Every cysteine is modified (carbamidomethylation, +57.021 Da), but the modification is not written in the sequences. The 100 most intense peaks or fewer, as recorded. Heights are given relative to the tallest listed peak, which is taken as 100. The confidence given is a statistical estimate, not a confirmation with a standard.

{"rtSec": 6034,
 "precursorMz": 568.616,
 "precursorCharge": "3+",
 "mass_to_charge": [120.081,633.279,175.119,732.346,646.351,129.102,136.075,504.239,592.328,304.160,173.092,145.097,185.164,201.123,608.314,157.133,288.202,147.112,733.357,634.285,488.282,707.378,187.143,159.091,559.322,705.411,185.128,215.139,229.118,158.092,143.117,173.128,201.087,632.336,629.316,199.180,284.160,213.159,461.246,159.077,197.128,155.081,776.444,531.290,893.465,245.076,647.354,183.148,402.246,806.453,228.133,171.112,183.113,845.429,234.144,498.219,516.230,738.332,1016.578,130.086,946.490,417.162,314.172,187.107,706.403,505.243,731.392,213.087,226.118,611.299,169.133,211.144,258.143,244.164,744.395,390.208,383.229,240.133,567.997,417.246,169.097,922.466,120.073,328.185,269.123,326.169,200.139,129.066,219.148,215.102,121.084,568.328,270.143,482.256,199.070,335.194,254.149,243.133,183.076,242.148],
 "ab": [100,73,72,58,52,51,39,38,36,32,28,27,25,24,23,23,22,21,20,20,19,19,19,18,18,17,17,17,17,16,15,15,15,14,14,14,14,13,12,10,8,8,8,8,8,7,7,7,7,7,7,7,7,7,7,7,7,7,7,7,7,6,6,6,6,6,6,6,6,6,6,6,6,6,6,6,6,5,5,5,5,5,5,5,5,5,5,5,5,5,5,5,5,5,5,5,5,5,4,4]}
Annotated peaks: 175.119 y1, 304.160 y2, 504.239 y4, 633.279 y5, 732.346 y6, 845.429 y7, 946.490 y8, 173.092 b2, 417.162 b4, 516.230 b5, 629.316 b6, 158.092 y1-NH3, 155.081 b2-H2O, 498.219 b5-H2O, 611.299 b6-H2O, 145.097 a2, 328.185 DVL internal, 505.243 y4 iso1, 634.285 y5 iso1
Ranked matches: {"TAEDVLETLVEAEER": "99%"}
Monoisotopic mass: 1702.8261 Da | Matched intensity: 30% | Bonds covered: 11 of 14 | Protein: Helicase ATP-binding domain-containing protein (PANT1444_LOCUS15776, A0A7S0HQI1) | Location: 282-296 | Taxon: Phaeocystis antarctica

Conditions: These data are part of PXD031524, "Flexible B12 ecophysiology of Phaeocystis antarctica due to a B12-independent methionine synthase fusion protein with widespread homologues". Sampled organism(s): Phaeocystis antarctica. Tryptic digests of culture proteins; trap and C18 reverse-phase nano-LC (140 min gradient) on a Q Exactive Orbitrap, data-dependent top-10 MS2, label-free. Digested with trypsin. For these measurements the instrument was Q Exactive.